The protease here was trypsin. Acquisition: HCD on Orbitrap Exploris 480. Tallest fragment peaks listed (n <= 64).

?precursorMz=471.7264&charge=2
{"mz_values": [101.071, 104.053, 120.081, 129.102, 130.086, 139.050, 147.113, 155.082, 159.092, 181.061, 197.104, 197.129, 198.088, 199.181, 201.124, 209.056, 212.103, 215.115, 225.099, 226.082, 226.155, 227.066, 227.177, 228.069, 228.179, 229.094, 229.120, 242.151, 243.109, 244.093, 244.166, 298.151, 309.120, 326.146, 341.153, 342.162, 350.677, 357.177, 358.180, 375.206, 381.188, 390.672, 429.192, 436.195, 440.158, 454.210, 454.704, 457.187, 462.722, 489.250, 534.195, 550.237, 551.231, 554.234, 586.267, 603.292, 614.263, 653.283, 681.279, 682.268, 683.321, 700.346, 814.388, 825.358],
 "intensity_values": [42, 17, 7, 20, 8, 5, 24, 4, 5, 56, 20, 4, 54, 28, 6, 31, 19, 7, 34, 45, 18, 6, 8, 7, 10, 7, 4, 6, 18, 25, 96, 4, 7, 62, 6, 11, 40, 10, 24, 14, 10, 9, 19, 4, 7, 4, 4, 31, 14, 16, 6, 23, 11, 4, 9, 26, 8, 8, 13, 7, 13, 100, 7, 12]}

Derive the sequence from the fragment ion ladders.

The 2+ precursor ion, m/z 471.7264, has neutral mass 941.438 Da.

In the y series, reading runs from the C-terminus and begins at water plus a proton (19.018):
y1 147.113: +128.095 = K
y2 244.166: +97.053 = P
y3 375.206: +131.040 = M
y4 489.250: +114.044 = N
y5 603.292: +114.042 = N
y6 700.346: +97.054 = P
y7 814.388: +114.042 = N
Going from the last y ion to the whole peptide (MH+): 128.06 = Q

b ions in order from the N-terminus, measured from a proton (1.007):
b2 243.109: +242.102 = a gap, perhaps N + Q
b4 454.210: +211.101 = a gap, perhaps N + P

QNPNNMPK is the matched peptide, and its calculated mass is 941.439 Da.

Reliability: 0.99
Peak assignments: y1 at 147.11 | y2 at 244.17 | y3 at 375.21 | y4 at 489.25 | y5 at 603.29 | y6 at 700.35 | y6++ at 350.68 | y7 at 814.39 | b2 at 243.11 | b4 at 454.21 | y1-H2O at 129.10 | y1-NH3 at 130.09 | y2-H2O at 226.16 | y3-NH3 at 358.18 | y5-NH3 at 586.27 | y6-NH3 at 683.32 | y6-NH3++ at 342.16 | b2-H2O at 225.10 | b2-NH3 at 226.08 | b4-H2O at 436.20 | b5-H2O at 550.24 | b6-H2O at 681.28 | b6-NH3 at 682.27 | a1 at 101.07 | a2 at 215.12 | parent-H2O++ at 462.72 | int(NP) at 212.10 | int(NN) at 229.09 | int(NPN) at 326.15 | int(PNNM) at 457.19 | imm M at 104.05